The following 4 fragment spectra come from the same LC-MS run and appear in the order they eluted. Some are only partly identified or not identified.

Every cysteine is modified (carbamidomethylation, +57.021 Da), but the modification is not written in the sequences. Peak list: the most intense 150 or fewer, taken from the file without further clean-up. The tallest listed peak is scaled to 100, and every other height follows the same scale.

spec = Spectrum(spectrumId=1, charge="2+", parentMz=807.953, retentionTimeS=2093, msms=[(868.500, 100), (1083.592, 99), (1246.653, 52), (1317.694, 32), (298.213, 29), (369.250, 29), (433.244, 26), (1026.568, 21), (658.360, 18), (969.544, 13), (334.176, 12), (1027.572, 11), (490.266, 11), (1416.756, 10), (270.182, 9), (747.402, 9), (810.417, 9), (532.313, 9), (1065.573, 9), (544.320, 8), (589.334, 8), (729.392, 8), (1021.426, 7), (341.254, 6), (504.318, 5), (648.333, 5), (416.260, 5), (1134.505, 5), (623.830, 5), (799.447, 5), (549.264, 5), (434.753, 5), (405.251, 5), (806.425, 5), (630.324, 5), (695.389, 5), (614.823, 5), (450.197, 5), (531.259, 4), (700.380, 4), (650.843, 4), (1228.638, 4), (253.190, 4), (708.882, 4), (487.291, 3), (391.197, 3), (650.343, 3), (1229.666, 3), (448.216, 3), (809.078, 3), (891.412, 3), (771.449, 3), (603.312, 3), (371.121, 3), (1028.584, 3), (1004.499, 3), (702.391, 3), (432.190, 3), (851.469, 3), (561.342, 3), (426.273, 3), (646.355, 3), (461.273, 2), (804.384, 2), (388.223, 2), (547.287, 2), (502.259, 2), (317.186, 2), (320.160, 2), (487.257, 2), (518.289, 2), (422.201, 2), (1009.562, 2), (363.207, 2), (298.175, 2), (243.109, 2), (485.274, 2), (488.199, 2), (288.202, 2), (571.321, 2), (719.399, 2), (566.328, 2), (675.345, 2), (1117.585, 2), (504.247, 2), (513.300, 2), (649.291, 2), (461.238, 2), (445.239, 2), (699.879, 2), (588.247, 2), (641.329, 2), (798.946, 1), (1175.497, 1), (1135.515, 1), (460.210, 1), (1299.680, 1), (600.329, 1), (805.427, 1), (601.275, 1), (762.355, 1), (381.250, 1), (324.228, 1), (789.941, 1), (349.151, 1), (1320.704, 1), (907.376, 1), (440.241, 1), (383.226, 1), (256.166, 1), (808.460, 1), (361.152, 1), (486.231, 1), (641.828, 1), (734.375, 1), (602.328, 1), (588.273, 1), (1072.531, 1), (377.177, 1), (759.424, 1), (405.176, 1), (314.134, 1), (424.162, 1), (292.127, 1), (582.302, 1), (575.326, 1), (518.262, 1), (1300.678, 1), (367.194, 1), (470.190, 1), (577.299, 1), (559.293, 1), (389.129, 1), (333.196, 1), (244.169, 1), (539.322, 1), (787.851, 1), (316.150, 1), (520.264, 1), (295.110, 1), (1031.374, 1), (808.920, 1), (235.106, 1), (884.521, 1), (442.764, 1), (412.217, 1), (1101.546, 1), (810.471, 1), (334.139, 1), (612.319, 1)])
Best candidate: VVVAYGGTPINQQLR
Confidence: almost certain, 99%
Modifications: none
Calculated mass: 1613.8889 Da
Matched intensity: 73%
Residues whose order the peaks leave open: L14-R15
Ions assigned: 235.11 (int(AY)), 243.11 (int(NQ)), 270.18 (int(VVA)), 288.20 (y2+), 292.13 (int(AYG)), 298.21 (b3+), 334.18 (int(VAY)), 341.25 (a4+), 349.15 (int(AYGG)), 369.25 (b4+), 391.20 (int(VAYG)), 416.26 (y3+), 433.24 (int(VVAY)), 434.75 (y7++), 485.27 (y8++), 504.32 (a5+), 532.31 (b5+), 544.32 (y4+), 561.34 (a6+), 571.32 (b6-H2O+), 589.33 (b6+), 614.82 (y11-H2O++), 623.83 (y11++), 646.36 (b7+), 650.34 (y12-H2O++), 650.84 (y12-H2O++ M+1), 658.36 (y5+), 699.88 (y13-H2O++), 708.88 (y13++), 729.39 (b8-H2O+), 747.40 (b8+), 771.45 (y6+), 798.95 (prec-H2O++), 851.47 (y7-NH3+), 868.50 (y7+), 969.54 (y8+), 1026.57 (y9+), 1027.57 (y9+ M+1), 1028.58 (y9+ M+2), 1065.57 (y10-H2O+), 1083.59 (y10+), 1228.64 (y11-H2O+), 1246.65 (y11+), 1299.68 (y12-H2O+), 1300.68 (y12-H2O+ M+1), 1317.69 (y12+), 1416.76 (y13+)

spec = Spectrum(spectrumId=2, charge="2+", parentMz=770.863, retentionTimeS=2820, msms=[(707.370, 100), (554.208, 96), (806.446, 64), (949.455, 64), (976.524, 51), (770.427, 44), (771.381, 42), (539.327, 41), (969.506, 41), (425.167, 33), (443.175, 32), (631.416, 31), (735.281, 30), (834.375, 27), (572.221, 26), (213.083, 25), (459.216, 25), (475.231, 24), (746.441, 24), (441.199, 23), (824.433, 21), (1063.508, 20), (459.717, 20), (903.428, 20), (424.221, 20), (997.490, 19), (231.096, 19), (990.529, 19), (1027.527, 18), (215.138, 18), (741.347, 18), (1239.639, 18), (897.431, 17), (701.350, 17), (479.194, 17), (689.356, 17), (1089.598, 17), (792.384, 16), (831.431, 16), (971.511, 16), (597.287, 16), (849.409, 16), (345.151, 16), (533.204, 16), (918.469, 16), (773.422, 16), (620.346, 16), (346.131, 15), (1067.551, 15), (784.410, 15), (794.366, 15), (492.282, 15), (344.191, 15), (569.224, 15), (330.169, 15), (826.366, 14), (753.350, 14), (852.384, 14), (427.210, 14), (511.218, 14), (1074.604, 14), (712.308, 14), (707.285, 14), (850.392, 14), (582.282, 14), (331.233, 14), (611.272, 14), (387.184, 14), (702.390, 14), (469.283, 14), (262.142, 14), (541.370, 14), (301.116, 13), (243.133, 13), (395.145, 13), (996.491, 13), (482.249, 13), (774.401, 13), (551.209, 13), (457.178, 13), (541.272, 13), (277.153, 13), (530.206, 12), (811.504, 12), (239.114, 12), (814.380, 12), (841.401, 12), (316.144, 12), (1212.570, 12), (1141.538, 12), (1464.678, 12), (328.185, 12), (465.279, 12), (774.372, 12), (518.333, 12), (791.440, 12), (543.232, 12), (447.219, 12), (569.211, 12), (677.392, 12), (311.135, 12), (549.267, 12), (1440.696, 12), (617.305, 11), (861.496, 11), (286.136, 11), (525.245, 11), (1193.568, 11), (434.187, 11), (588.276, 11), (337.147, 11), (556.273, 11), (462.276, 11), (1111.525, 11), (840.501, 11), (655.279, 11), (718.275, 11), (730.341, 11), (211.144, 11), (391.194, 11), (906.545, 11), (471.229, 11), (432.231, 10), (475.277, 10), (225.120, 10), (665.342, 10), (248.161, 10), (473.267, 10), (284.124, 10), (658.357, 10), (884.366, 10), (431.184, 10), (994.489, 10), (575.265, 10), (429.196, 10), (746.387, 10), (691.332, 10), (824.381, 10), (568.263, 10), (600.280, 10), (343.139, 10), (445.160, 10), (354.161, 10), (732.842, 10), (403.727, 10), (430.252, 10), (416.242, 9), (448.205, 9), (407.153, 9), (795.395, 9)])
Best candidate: [Gln->pyro-Glu]-QTETEYVSQMLTK
Confidence: almost certain, 99%
Modifications: cyclisation to pyroglutamate on the N-terminus
Calculated mass: 1539.7127 Da
Matched intensity: 21%
Residues whose order the peaks leave open: Q1-T2, E3-T4, M10-L11, T12-K13
Ions assigned: 213.08 (b2+), 248.16 (y2+), 403.73 (y7++), 425.17 (b4-H2O+), 443.18 (b4+), 492.28 (y4+), 541.27 (y9-NH3++), 554.21 (b5-H2O+), 572.22 (b5+), 620.35 (y5+), 689.36 (y6-H2O+), 707.29 (a6+), 707.37 (y6+), 735.28 (b6+), 806.45 (y7+), 969.51 (y8+)

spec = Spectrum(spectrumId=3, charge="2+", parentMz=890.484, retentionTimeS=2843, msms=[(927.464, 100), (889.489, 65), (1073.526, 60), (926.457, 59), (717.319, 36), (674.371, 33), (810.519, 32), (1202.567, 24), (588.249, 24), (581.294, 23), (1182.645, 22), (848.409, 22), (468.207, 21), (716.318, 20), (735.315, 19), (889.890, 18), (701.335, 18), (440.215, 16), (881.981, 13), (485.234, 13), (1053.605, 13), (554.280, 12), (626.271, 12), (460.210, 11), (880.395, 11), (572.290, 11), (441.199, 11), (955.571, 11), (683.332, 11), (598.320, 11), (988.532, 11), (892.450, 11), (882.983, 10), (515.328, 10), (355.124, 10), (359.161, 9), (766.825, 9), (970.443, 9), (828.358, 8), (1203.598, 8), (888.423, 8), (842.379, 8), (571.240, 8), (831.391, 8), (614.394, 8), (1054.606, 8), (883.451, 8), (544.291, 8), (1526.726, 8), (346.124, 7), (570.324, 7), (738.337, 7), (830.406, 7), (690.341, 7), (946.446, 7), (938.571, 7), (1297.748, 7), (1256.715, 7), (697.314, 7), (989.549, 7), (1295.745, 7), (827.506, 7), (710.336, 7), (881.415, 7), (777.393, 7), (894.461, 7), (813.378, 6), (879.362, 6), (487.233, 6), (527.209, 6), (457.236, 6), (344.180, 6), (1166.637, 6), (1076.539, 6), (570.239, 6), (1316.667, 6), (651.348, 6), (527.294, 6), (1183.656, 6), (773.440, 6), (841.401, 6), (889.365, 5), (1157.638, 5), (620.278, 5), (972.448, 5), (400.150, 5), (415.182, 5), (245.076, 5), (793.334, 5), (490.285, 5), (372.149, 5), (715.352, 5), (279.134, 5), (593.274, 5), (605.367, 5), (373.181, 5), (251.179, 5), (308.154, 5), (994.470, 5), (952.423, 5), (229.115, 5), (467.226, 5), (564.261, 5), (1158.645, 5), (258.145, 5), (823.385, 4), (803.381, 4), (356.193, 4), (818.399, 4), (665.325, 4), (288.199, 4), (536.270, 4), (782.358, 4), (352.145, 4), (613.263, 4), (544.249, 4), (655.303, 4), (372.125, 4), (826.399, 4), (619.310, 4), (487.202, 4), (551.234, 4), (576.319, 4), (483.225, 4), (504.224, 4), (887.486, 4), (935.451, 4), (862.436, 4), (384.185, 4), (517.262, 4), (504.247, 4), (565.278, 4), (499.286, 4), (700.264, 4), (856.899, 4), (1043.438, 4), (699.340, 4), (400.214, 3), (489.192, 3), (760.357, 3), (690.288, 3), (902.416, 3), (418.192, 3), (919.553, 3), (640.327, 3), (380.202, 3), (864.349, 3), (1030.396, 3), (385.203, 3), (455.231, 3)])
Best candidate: QENLIEDQPVVNLLR
Confidence: almost certain, 99%
Modifications: none
Calculated mass: 1778.9527 Da
Matched intensity: 18%
Residues whose order the peaks leave open: Q1-N3, P9-V10, N12-L13, L14-R15
Ions assigned: 288.20 (y2+), 355.12 (b3-NH3+), 372.15 (b3+), 457.24 (a4+), 467.23 (b4-H2O+), 468.21 (b4-NH3+), 485.23 (b4+), 515.33 (y4+), 570.32 (a5+), 581.29 (b5-NH3+), 598.32 (b5+), 614.39 (y5+), 710.34 (b6-NH3+), 810.52 (y7+), 842.38 (b7+), 881.98 (prec-NH3++), 938.57 (y8+), 952.42 (b8-H2O+), 970.44 (b8+), 1053.61 (y9+), 1054.61 (y9+ M+1), 1182.65 (y10+), 1183.66 (y10+ M+1), 1295.75 (y11+)

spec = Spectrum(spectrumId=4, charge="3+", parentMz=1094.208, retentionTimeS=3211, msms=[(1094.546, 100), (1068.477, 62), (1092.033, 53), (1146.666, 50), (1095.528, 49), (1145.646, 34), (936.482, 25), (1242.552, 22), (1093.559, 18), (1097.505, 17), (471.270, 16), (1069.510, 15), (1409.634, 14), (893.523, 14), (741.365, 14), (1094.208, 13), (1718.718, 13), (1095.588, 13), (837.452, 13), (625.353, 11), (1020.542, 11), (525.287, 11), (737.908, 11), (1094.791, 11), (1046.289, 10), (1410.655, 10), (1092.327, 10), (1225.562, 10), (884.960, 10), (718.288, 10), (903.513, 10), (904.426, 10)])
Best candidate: EDSEEKPPSELPAPATEDNVPGVLYDLLQK
Confidence: about even, 60%
Ions assigned: 718.29 (b6+), 904.43 (b17++), 936.48 (y17++), 1020.54 (y19++), 1068.48 (b20++), 1094.21 (prec+++), 1145.65 (y10+), 1409.63 (b13+)

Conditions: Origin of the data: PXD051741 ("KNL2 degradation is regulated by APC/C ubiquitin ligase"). Derived from Arabidopsis thaliana. GS-tagged KNL2 was affinity-purified on IgG magnetic beads from PSB-D cell extracts, separated by SDS-PAGE, and the gel lanes were sliced and digested in-gel with trypsin. Peptides were run on a C18 nanoLC coupled to a maXis plus UHR-QTOF with DDA and CID. Experimental condition: extract: IgG bead affinity purification, in-gel tryptic digest. Digestion enzyme: trypsin. For these measurements the instrument was maXis.